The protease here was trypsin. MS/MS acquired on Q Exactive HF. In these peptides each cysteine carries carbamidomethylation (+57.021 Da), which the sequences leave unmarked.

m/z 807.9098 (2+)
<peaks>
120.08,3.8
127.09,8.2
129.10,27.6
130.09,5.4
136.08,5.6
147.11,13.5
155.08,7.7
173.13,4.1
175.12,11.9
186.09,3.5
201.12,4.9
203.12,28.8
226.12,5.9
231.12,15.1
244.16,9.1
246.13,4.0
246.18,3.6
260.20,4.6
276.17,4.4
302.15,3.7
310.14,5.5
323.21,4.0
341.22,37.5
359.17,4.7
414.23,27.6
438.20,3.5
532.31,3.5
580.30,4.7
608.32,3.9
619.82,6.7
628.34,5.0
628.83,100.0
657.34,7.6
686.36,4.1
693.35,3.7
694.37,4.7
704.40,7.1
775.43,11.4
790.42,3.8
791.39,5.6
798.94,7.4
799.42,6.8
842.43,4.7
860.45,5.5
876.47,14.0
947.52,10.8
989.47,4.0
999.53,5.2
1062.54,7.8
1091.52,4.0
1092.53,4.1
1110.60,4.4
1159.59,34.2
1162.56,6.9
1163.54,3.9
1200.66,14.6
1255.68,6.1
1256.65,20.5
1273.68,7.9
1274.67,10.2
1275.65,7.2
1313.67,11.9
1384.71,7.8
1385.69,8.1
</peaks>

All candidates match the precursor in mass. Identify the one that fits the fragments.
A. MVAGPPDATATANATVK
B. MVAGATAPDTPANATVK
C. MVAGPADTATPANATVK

Option: A; peptide: MVAGPPDATATANATVK.

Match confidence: very high, 99%
Assigned peaks: 127.09 is int. GP-CO; 129.10 is y1-H2O; 130.09 is y1-NH3; 147.11 is y1; 155.08 is int. GP; 173.13 is int. TV-CO; 186.09 is int. AN; 201.12 is int. TV; 203.12 is a2; 226.12 is int. AGP; 231.12 is b2; 246.18 is y2; 302.15 is b3; 310.14 is int. PPD; 359.17 is b4; 532.31 is y5; 580.30 is y12^2; 619.82 is y13-H2O^2; 628.83 is y13^2; 657.34 is y14^2; 704.40 is y7; 775.43 is y8; 876.47 is y9; 947.52 is y10; 1062.54 is y11; 1159.59 is y12; 1256.65 is y13; 1313.67 is y14; 1384.71 is y15
Likely co-fragmented peptide: KGLDPEALTGKYPPK, charge 2, m/z 807.45; its peaks: 244.16 is y2; 341.22 is y3; 414.23 is b4; 1200.66 is y11; 1273.68 is b12